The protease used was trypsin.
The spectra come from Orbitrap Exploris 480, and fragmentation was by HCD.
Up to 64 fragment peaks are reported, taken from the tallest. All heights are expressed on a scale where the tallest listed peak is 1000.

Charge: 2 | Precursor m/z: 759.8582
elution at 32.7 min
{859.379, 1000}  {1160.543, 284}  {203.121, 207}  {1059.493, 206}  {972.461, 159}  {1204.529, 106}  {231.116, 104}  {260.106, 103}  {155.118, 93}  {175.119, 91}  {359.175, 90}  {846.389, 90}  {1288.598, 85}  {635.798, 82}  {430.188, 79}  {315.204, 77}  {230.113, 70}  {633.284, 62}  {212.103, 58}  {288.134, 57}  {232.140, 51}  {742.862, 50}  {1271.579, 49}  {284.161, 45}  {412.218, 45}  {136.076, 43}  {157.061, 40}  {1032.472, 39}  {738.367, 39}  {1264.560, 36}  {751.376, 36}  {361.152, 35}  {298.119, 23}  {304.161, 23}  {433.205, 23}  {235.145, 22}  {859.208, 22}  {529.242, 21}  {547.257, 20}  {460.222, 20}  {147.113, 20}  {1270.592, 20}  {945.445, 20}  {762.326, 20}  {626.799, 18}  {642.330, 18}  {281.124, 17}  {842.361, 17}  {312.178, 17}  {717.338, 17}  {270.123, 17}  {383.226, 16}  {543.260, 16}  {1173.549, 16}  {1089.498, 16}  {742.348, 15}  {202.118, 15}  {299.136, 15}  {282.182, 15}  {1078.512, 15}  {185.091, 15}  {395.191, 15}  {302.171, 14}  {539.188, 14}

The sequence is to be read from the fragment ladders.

The neutral mass calculated from the precursor m/z 759.8582 and charge 2+ is 1517.702 Da.

y fragments, read from the C-terminus, starting with one water and one proton (19.018):
y1 175.119: +156.101 = R
y2 304.161: +129.042 = E
y3 433.205: +129.044 = E
y5 633.284: +200.079 = a gap consistent with A + E, or C + P
y6 762.326: +129.042 = E
y7 859.379: +97.053 = P
y8 972.461: +113.082 = L/I
y9 1059.493: +87.032 = S
y10 1160.543: +101.050 = T
y11 1288.598: +128.055 = Q
Whole peptide (MH+) minus the last y ion: 230.11 = a gap consistent with M + V

b series, read from the N-terminus, starting from a proton (1.007):
b2 231.116: +230.109 = a gap consistent with E + T, or M + V
b3 359.175: +128.059 = Q
b4 460.222: +101.047 = T
b5 547.257: +87.035 = S

Result: [230.109]QTSLPE[200.079]EER, incomplete where a mass is shown. Read L as L or I.

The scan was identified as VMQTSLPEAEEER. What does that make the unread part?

- VM: calculated 230.109, observed 230.109
- AE: calculated 200.080, observed 200.079
Its calculated mass is 1517.703 Da, and the precursor gives 1517.702.

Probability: 99%
Fragment annotation: 175.119 (y1), 304.161 (y2), 433.205 (y3), 633.284 (y5), 762.326 (y6), 859.379 (y7), 972.461 (y8), 1059.493 (y9), 1160.543 (y10), 1288.598 (y11), 231.116 (b2), 359.175 (b3), 460.222 (b4), 547.257 (b5), 842.361 (y7-17), 1270.592 (y11-18), 1271.579 (y11-17), 635.798 (y11-18^2), 529.242 (b5-18), 642.330 (b6-18), 203.121 (a2), 202.118 (int(QT-28)), 212.103 (int(QT-18)), 230.113 (int(QT)), 260.106 (int(MQ)), 284.161 (int(TSL-18)), 302.171 (int(TSL)), 361.152 (int(MQT))
Probably co-isolated: EWDGSVEDATDPAK [z=2] - 147.113 (y1), 315.204 (y3), 717.338 (y7), 846.389 (y8), 945.445 (y9), 1089.498 (y11), 1204.529 (y12)